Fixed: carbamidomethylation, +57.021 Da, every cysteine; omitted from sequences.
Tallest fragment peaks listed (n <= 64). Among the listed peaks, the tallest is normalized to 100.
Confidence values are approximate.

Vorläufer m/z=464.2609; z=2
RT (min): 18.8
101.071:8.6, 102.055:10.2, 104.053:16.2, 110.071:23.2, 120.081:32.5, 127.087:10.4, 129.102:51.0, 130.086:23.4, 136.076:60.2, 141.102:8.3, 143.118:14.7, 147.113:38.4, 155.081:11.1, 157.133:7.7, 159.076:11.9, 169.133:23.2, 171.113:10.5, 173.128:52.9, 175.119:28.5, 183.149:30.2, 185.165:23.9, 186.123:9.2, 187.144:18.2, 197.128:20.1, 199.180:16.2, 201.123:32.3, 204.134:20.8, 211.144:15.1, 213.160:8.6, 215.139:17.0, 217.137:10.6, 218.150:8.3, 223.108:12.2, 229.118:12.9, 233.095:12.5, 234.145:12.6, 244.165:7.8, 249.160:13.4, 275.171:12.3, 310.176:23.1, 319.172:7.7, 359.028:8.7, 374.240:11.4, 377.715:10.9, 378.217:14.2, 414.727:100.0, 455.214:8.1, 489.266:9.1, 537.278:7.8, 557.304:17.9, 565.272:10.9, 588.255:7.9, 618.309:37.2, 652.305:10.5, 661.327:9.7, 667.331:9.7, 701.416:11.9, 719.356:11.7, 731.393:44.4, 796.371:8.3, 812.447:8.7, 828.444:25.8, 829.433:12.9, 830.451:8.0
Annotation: 414.727 = y8++, 129.102 = y1-H2O, 731.393 = y7, 147.113 = y1, 618.309 = y6, 828.444 = y8, 130.086 = y1-NH3, 169.133 = a2, 204.134 = y2, 197.128 = b2, 275.171 = y3, 374.240 = y4, 102.055 = imm(E), 186.123 = y2-H2O, 489.266 = y5, 455.214 = internal PLEN[Deamidated]
Matches: {"VPLEN[Deamidated]VAGK": "confident, 99%"}
PTMs: deamidation on N5
Monoisotopic mass: 926.5073 Da
Error: -0.1 ppm
Share of listed intensity explained: 37%
Backbone bonds with an ion: 8 of 8
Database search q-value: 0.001
Neutral mass: 926.507 Da

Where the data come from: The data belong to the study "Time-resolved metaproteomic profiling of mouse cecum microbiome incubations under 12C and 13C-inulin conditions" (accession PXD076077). Mouse cecal microbial communities were incubated anaerobically in diluted medium with inulin, either unlabeled or uniformly 13C-labeled, to trace substrate assimilation into proteins by proteomic stable isotope probing. Samples were taken over a 24-hour time course (0–24 h) with biological replicates and analysed by label-free metaproteomics. Proteolysis was carried out with trypsin. The instrument in this experiment was Orbitrap Fusion; ions were fragmented by HCD.